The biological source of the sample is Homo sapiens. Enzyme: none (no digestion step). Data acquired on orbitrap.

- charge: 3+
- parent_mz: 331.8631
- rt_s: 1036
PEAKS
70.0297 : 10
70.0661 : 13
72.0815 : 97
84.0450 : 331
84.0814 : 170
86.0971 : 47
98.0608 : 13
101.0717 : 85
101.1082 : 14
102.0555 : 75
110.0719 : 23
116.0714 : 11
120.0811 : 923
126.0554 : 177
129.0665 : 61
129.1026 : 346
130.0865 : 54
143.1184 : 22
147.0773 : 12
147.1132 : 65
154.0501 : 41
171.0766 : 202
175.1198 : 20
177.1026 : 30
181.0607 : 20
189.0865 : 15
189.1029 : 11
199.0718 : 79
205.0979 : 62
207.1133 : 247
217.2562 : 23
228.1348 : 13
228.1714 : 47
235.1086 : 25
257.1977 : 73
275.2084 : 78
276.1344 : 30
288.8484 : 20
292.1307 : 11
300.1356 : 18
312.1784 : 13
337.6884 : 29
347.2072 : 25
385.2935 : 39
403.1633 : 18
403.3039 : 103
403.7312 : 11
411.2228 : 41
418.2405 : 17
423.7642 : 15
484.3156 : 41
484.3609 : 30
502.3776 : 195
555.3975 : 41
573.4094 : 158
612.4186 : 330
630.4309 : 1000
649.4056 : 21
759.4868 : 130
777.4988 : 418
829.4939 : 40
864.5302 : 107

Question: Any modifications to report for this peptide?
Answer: No, none to report.

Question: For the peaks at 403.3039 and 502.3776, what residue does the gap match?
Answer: Measured gap 99.0737 versus residue mass 99.0684: a match to valine (V).

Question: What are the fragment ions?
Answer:
m/z 147.1132: y1
m/z 275.2084: y2
m/z 403.3039: y3
m/z 502.3776: y4
m/z 573.4094: y5
m/z 630.4309: y6
m/z 777.4988: y7
m/z 864.5302: y8
m/z 288.8484: y8(3+)
m/z 129.1026: y1-H2O
m/z 130.0865: y1-NH3
m/z 257.1977: y2-H2O
m/z 385.2935: y3-H2O
m/z 484.3609: y4-H2O
m/z 423.7642: y8-H2O(2+)
m/z 199.0718: b2-H2O
m/z 403.1633: b4-H2O
m/z 102.0555: a1
m/z 189.0865: a2
m/z 101.0717: int GA-CO
m/z 129.0665: int GA
m/z 177.1026: int FG-CO
m/z 205.0979: int FG
m/z 207.1133: int SF-CO
m/z 228.1348: int GAV
m/z 228.1714: int VK
m/z 235.1086: int SF
m/z 276.1344: int FGA
m/z 292.1307: int SFG
m/z 72.0815: V immonium
m/z 84.0450: E-H2O immonium
m/z 84.0814: K-NH3 immonium
m/z 101.1082: K immonium
m/z 120.0811: F immonium

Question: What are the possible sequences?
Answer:
#1 ESFGAVKKK, probability 0.99